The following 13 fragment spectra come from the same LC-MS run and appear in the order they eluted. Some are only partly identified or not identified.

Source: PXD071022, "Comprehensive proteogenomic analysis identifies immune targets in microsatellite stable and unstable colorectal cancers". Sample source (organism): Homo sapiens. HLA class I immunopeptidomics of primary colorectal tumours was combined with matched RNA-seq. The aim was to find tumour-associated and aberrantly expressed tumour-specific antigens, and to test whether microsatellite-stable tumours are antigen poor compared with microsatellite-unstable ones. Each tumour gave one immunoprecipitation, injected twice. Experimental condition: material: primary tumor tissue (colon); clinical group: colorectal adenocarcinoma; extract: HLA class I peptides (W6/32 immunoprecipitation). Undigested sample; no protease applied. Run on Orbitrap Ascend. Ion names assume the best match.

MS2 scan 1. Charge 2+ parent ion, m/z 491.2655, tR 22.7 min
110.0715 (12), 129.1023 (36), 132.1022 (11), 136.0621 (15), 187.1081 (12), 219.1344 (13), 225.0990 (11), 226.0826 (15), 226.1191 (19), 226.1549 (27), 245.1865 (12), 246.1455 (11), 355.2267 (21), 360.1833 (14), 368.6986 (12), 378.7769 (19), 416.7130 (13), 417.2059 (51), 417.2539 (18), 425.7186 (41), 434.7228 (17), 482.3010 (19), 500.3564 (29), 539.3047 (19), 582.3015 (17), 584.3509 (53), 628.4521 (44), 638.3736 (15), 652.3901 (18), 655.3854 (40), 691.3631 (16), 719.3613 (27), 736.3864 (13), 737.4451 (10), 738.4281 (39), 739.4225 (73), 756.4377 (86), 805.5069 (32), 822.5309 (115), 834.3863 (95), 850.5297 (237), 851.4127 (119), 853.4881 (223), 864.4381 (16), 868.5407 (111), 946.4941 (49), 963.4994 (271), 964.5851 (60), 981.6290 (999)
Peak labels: 132.1022 = y(1), 246.1455 = y(2), 539.3047 = y(4), 652.3901 = y(5), 739.4225 = y(6), 736.3864 = b(6), 368.6986 = b(6)^2+, 425.7186 = b(7)^2+, 225.0990 = b(2)-H2O, 226.0826 = b(2)-NH3, 582.3015 = b(5)-NH3, 719.3613 = b(6)-NH3, 360.1833 = b(6)-NH3^2+, 416.7130 = b(7)-H2O^2+, 417.2059 = b(7)-NH3^2+, 110.0715 = imm H
First choice: QNSIRHNL
Conf.: fair
Not ruled out: QNSLRHNL (speculative)

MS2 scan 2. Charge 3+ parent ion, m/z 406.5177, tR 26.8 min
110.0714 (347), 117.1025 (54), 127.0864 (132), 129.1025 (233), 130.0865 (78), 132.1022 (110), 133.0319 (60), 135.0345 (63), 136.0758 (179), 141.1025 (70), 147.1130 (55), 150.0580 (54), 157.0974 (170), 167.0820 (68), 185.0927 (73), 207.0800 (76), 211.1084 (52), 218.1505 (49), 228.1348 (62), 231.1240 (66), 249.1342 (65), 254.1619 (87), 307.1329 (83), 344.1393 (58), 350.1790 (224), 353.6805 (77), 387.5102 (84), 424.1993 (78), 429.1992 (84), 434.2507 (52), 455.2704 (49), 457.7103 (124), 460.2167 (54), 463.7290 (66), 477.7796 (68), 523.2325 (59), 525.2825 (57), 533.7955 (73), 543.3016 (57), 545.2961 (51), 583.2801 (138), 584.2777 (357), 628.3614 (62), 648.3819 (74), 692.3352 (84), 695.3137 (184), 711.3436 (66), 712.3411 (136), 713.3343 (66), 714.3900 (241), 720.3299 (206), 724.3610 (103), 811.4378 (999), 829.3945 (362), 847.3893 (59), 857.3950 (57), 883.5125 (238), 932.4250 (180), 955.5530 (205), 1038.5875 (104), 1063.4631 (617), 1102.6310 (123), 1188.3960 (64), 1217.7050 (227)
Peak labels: 150.0580 = y(1), 207.0800 = y(2), 344.1393 = y(3), 847.3893 = y(7), 424.1993 = y(7)^2+, 1063.4631 = y(9), 387.5102 = y(10)^3+, 711.3436 = b(7), 523.2325 = y(9)-H2O^2+, 127.0864 = a(2), 460.2167 = int. SESR, 110.0714 = imm H, 136.0758 = imm Y
First choice: GPSESRPYHGM
Conf.: firm
Not ruled out: nothing close
Share of listed intensity explained: 22% | Taxon: Homo sapiens

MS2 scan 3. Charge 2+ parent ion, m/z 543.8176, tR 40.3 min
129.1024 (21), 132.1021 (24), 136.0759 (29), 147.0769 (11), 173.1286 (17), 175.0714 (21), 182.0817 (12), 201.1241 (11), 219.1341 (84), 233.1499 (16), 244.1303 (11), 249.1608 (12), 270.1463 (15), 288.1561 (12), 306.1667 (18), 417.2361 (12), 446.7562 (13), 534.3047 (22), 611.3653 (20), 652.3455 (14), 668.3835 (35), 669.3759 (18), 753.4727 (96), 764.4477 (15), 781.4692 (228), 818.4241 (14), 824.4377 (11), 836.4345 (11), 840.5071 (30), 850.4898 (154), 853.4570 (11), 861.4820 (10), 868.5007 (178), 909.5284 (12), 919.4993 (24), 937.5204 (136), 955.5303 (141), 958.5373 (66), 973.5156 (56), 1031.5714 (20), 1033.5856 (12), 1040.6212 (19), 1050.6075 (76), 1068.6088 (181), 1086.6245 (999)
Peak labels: 132.1021 = y(1), 219.1341 = y(2), 306.1667 = y(3), 861.4820 = y(9), 958.5373 = y(10), 611.3653 = b(6), 668.3835 = b(7), 781.4692 = b(8), 868.5007 = b(9), 955.5303 = b(10), 201.1241 = y(2)-H2O, 288.1561 = y(3)-H2O, 764.4477 = b(8)-NH3, 850.4898 = b(9)-H2O, 937.5204 = b(10)-H2O, 753.4727 = a(8), 840.5071 = a(9), 1086.6245 = precursor
First choice: KPRSAAGLSSL
Conf.: firm
Not ruled out: nothing close
Share of listed intensity explained: 76% | Taxon: Homo sapiens

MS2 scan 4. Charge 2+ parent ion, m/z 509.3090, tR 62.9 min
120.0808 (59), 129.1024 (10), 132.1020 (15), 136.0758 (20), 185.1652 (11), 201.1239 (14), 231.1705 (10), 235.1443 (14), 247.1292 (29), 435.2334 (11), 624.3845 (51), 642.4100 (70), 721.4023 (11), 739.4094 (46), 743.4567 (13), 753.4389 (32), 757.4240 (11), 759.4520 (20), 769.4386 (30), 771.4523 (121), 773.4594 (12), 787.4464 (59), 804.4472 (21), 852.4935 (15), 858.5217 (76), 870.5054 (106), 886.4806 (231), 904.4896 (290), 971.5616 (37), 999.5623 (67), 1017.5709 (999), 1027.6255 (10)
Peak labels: 132.1020 = y(1), 231.1705 = y(2), 624.3845 = b(5), 787.4464 = b(6), 769.4386 = b(6)-H2O, 759.4520 = a(6), 136.0758 = imm Y
First choice: RPEIKYVL
Conf.: good
Not ruled out: nothing close
Share of listed intensity explained: 8% | Taxon: Homo sapiens
Probable co-eluting peptide: FPRLKEDL, charge 2, m/z 509.29; its peaks: 247.1292 = y(2), 642.4100 = b(5), 771.4523 = b(6), 870.5054 = y(7), 886.4806 = b(7)

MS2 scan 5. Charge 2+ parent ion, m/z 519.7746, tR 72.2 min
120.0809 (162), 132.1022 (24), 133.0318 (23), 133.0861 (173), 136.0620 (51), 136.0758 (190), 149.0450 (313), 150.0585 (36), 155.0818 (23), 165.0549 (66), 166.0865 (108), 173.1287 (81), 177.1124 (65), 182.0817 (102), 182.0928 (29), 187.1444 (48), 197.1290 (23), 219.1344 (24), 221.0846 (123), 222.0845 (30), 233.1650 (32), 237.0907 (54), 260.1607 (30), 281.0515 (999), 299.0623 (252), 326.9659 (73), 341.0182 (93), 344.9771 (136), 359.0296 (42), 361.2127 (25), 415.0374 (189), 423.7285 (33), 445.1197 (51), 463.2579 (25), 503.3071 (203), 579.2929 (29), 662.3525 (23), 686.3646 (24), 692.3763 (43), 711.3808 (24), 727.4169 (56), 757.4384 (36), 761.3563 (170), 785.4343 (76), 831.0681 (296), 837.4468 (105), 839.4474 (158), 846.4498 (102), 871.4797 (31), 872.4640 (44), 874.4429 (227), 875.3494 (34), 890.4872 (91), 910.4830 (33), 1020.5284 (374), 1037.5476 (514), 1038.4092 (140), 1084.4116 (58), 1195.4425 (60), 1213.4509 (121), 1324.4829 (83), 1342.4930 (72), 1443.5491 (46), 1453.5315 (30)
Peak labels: 150.0585 = y(1), 237.0907 = y(2), 579.2929 = y(5), 692.3763 = y(6), 839.4474 = y(7), 910.4830 = y(8), 182.0928 = b(2)-H2O, 686.3646 = b(6)-NH3, 785.4343 = b(7)-NH3, 871.4797 = b(8)-H2O, 872.4640 = b(8)-NH3, 120.0809 = imm F
First choice: QAFLRSVSM
Conf.: good
Not ruled out: nothing close
Share of listed intensity explained: 10% | Taxon: Homo sapiens

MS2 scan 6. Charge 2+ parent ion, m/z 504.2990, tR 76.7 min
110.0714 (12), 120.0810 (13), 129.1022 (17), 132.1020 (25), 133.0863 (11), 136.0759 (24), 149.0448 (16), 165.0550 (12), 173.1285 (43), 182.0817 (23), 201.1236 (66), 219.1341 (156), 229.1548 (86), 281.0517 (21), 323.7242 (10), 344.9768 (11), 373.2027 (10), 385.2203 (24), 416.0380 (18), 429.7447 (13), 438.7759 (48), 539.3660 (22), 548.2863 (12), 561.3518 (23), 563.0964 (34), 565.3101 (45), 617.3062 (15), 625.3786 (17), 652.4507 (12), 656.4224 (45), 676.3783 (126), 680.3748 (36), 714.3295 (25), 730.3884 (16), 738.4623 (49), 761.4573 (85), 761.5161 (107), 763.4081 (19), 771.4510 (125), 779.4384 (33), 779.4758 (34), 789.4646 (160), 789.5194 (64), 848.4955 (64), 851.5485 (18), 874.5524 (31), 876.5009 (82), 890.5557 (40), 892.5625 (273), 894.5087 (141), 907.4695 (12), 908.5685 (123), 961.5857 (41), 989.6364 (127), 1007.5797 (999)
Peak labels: 132.1020 = y(1), 219.1341 = y(2), 779.4758 = y(6), 892.5625 = y(7), 385.2203 = b(3), 548.2863 = b(4), 676.3783 = b(5), 789.4646 = b(6), 876.5009 = b(7), 874.5524 = y(7)-H2O, 771.4510 = b(6)-H2O, 429.7447 = b(7)-H2O^2+, 201.1236 = a(2), 848.4955 = a(7), 561.3518 = int. LRYK, 136.0759 = imm Y
First choice: DLRYKLSL
Conf.: firm
Not ruled out: nothing close
Share of listed intensity explained: 33% | Taxon: Homo sapiens
Probable co-eluting peptide: VGLLRLHSL, charge 2, m/z 504.32; its peaks: 539.3660 = b(5), 625.3786 = y(5), 652.4507 = b(6), 738.4623 = y(6), 851.5485 = y(7), 908.5685 = y(8)

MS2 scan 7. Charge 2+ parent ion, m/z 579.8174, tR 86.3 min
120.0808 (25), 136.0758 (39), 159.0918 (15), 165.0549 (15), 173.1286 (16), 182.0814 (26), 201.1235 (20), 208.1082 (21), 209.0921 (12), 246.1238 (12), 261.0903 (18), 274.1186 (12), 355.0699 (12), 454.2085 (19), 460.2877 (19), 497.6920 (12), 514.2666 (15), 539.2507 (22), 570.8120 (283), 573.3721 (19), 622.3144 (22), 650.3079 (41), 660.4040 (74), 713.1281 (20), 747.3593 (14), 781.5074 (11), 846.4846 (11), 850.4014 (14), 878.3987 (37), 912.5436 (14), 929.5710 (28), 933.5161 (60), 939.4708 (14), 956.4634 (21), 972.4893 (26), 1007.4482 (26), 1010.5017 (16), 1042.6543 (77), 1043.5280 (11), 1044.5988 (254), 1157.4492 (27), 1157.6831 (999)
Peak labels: 460.2877 = y(4), 573.3721 = y(5), 660.4040 = y(6), 846.4846 = y(7), 933.5161 = y(8), 514.2666 = b(9)^2+, 208.1082 = b(2)-H2O, 209.0921 = b(2)-NH3, 939.4708 = b(8)-NH3, 1010.5017 = b(9)-NH3, 570.8120 = precursor-H2O^2+, 159.0918 = imm W
First choice: QPSWSIRTAL
Conf.: firm
Not ruled out: nothing close
Share of listed intensity explained: 23% | Taxon: Homo sapiens
Probable co-eluting peptide: SRMQFPMEM, charge 2, m/z 578.75; its peaks: 650.3079 = b(5), 747.3593 = b(6), 878.3987 = b(7), 1007.4482 = b(8)

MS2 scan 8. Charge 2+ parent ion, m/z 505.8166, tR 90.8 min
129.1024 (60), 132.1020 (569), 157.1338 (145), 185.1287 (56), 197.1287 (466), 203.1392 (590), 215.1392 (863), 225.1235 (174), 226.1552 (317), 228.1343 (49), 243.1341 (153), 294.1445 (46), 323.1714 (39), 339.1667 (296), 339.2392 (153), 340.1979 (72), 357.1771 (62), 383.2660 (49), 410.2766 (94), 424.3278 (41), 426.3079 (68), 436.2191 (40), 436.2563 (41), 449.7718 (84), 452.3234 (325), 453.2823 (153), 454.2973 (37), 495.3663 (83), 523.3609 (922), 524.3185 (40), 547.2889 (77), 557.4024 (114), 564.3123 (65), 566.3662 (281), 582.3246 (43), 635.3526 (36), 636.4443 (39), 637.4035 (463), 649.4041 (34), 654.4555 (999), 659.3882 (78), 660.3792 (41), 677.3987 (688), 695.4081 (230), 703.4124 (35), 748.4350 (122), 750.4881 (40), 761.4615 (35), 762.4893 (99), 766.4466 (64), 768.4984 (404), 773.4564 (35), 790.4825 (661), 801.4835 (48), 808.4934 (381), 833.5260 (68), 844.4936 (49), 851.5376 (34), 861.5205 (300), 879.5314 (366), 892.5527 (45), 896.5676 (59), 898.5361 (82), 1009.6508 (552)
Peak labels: 132.1020 = y(1), 203.1392 = y(2), 557.4024 = y(5), 654.4555 = y(6), 768.4984 = y(7), 243.1341 = b(2), 357.1771 = b(3), 582.3246 = b(5), 695.4081 = b(6), 808.4934 = b(7), 879.5314 = b(8), 185.1287 = y(2)-H2O, 225.1235 = b(2)-H2O, 339.1667 = b(3)-H2O, 436.2191 = b(4)-H2O, 564.3123 = b(5)-H2O, 677.3987 = b(6)-H2O, 790.4825 = b(7)-H2O, 861.5205 = b(8)-H2O, 215.1392 = a(2), 851.5376 = a(8), 226.1552 = int. PK, 228.1343 = int. LN, 339.2392 = int. PKI, 340.1979 = int. NPK, 426.3079 = int. KILA, 452.3234 = int. PKIL, 453.2823 = int. LNPK, 523.3609 = int. PKILA
First choice: ELNPKILAL
Conf.: firm
Not ruled out: nothing close
Share of listed intensity explained: 72% | Taxon: Homo sapiens

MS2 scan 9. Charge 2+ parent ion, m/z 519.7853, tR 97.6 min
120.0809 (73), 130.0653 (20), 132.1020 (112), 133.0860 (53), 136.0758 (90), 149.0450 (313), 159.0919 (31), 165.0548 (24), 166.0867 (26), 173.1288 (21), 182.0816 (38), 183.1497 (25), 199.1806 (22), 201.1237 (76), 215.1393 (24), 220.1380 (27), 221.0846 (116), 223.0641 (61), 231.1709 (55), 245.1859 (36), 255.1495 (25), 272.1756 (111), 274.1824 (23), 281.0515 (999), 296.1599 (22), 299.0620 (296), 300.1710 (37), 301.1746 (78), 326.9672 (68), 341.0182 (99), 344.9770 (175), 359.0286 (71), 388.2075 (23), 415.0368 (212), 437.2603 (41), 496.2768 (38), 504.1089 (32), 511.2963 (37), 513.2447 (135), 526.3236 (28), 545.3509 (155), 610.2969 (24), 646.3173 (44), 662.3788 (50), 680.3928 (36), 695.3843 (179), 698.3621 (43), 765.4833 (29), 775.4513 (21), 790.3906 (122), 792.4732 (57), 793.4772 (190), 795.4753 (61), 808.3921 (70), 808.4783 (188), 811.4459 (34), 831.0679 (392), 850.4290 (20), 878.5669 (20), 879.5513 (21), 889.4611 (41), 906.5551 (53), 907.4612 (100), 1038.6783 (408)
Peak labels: 132.1020 = y(1), 231.1709 = y(2), 526.3236 = y(5), 513.2447 = b(4), 610.2969 = b(5), 808.3921 = b(7), 907.4612 = b(8), 790.3906 = b(7)-H2O, 889.4611 = b(8)-H2O, 159.0919 = imm W
First choice: TPWQPPTVL
Conf.: good
Not ruled out: nothing close
Share of listed intensity explained: 12% | Taxon: Homo sapiens

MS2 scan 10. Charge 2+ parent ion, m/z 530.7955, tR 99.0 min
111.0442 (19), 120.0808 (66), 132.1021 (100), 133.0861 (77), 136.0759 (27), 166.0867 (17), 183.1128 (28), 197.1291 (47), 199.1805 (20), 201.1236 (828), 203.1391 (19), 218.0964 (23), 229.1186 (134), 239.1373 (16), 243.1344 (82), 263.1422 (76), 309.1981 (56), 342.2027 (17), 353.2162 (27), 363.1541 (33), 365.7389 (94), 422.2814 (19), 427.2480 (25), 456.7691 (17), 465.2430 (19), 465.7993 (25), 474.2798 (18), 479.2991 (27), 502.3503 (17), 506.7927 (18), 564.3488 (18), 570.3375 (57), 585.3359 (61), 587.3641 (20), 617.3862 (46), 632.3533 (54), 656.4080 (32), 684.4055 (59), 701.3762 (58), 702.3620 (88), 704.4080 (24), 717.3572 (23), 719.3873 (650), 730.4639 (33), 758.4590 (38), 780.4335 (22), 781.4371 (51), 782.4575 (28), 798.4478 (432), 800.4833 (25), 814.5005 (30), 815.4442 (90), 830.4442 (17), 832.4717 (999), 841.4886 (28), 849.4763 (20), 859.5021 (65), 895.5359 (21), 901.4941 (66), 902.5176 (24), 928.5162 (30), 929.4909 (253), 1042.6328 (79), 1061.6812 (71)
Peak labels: 132.1021 = y(1), 263.1422 = y(2), 632.3533 = y(5), 719.3873 = y(6), 832.4717 = y(7), 229.1186 = b(2), 342.2027 = b(3), 585.3359 = b(5), 684.4055 = b(6), 798.4478 = b(7), 929.4909 = b(8), 465.2430 = b(8)^2+, 701.3762 = y(6)-H2O, 702.3620 = y(6)-NH3, 815.4442 = y(7)-NH3, 780.4335 = b(7)-H2O, 201.1236 = a(2), 656.4080 = a(6), 901.4941 = a(8)
First choice: DLLSRVNML
Conf.: firm
Not ruled out: nothing close
Share of listed intensity explained: 72% | Taxon: Homo sapiens

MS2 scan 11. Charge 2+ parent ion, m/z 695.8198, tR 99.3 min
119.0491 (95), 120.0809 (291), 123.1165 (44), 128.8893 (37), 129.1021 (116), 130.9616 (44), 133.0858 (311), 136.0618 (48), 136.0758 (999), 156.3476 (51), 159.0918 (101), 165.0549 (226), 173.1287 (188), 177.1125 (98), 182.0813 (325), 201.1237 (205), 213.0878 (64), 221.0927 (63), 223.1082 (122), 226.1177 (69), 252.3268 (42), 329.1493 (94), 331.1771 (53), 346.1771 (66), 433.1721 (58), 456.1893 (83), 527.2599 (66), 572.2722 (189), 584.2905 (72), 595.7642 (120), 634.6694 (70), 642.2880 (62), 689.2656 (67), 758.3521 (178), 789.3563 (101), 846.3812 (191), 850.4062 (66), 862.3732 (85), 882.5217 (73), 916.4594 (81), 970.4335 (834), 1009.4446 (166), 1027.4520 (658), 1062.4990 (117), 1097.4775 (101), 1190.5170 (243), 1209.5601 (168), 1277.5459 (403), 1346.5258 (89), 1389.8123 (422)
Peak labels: 182.0813 = y(1), 329.1493 = y(2), 572.2722 = y(4), 758.3521 = y(5), 970.4335 = y(7), 1027.4520 = y(8), 1190.5170 = y(9), 595.7642 = y(9)^2+, 1277.5459 = y(10), 201.1237 = b(2), 1062.4990 = b(9), 1209.5601 = b(10), 1009.4446 = y(8)-H2O, 346.1771 = b(3)-H2O, 173.1287 = a(2), 213.0878 = int. PD, 221.0927 = int. YG, 433.1721 = int. YGPD, 456.1893 = int. GPDW, 527.2599 = int. PDWK, 642.2880 = int. PDWKD, 789.3563 = int. PDWKDF, 120.0809 = imm F, 136.0758 = imm Y, 159.0918 = imm W
First choice: ISYGPDWKDFY
Conf.: firm
Not ruled out: nothing close
Share of listed intensity explained: 69% | Taxon: Homo sapiens

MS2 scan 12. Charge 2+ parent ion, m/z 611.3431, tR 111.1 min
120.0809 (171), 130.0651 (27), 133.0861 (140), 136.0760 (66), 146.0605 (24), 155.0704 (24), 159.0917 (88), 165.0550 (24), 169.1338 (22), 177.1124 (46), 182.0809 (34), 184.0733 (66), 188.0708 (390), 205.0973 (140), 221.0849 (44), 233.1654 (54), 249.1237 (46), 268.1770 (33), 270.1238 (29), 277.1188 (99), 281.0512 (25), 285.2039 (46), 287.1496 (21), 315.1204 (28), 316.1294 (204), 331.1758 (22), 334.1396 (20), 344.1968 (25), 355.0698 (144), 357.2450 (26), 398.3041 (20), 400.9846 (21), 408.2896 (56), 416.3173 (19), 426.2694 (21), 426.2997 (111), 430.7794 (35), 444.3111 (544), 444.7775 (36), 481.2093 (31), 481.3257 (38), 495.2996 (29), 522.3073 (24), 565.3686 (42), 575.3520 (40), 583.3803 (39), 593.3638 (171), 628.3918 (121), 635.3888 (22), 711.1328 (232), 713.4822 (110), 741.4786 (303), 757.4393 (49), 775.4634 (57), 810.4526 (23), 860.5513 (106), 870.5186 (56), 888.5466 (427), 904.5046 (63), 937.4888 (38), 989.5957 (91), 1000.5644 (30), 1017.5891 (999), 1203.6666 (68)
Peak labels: 205.0973 = y(1), 334.1396 = y(2), 481.2093 = y(3), 937.4888 = y(7), 285.2039 = b(2), 481.3257 = b(4), 628.3918 = b(5), 741.4786 = b(6), 888.5466 = b(7), 444.7775 = b(7)^2+, 1017.5891 = b(8), 316.1294 = y(2)-H2O, 268.1770 = b(2)-NH3, 1000.5644 = b(8)-NH3, 713.4822 = a(6), 860.5513 = a(7), 989.5957 = a(8), 249.1237 = int. FE-CO, 277.1188 = int. FE, 344.1968 = int. PVF, 120.0809 = imm F, 159.0917 = imm W
First choice: KRPVFIFEW
Conf.: firm
Not ruled out: nothing close
Share of listed intensity explained: 52% | Taxon: Homo sapiens

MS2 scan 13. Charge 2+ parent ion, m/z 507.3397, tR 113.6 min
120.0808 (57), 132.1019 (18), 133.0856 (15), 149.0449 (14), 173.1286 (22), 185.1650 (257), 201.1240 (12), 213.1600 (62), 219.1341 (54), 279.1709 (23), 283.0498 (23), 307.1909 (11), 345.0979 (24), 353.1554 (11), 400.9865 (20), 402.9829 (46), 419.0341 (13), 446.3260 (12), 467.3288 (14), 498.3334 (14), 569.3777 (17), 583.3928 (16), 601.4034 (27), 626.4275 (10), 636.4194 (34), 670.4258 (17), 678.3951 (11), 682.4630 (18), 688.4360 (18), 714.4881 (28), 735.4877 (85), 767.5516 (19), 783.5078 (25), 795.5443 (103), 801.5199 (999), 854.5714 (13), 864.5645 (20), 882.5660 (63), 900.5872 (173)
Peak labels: 132.1019 = y(1), 219.1341 = y(2), 601.4034 = y(5), 714.4881 = y(6), 801.5199 = y(7), 900.5872 = y(8), 213.1600 = b(2), 569.3777 = b(5), 682.4630 = b(6), 795.5443 = b(7), 201.1240 = y(2)-H2O, 583.3928 = y(5)-H2O, 783.5078 = y(7)-H2O, 864.5645 = b(8)-H2O, 185.1650 = a(2), 767.5516 = a(7), 498.3334 = precursor-H2O^2+
First choice: IVSLRLLSL
Conf.: firm
Not ruled out: nothing close
Share of listed intensity explained: 77% | Taxon: Homo sapiens